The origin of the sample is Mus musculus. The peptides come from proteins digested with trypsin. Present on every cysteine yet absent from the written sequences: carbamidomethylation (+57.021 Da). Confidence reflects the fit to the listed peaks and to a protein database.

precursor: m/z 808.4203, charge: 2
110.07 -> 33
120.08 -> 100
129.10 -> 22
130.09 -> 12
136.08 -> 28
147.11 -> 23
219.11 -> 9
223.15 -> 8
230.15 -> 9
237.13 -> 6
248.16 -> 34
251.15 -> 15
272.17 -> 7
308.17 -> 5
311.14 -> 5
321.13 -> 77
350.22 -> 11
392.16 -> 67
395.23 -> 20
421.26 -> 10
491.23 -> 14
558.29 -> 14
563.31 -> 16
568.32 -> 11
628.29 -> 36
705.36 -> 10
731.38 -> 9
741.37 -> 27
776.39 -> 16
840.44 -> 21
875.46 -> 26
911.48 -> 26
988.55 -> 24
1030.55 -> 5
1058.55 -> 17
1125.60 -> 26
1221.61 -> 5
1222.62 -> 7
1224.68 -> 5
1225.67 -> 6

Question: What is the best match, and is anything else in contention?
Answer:
* [Acetyl]-MFAVHLVAFYFTK - 99%

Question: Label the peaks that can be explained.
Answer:
110.07	imm(H)
120.08	imm(F)
129.10	y1-H2O
130.09	y1-NH3
136.08	imm(Y)
147.11	y1
219.11	int FA
223.15	int HL-CO
230.15	y2-H2O
237.13	int VH
248.16	y2
251.15	int HL
308.17	int AVH
311.14	int FY
321.13	b2
350.22	int VHL
392.16	b3
395.23	y3
421.26	int AVHL
491.23	b4
558.29	y4
563.31	y9²⁺
628.29	b5
705.36	y5
741.37	b6
776.39	y6
840.44	b7
875.46	y7
911.48	b8
988.55	y8
1030.55	a9
1058.55	b9
1125.60	y9
1221.61	b10
1222.62	b10 13C
1224.68	y10

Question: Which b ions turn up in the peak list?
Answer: b2, b3, b4, b5, b6, b7, b8, b9 and b10.

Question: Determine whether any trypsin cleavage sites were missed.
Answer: Zero missed sites.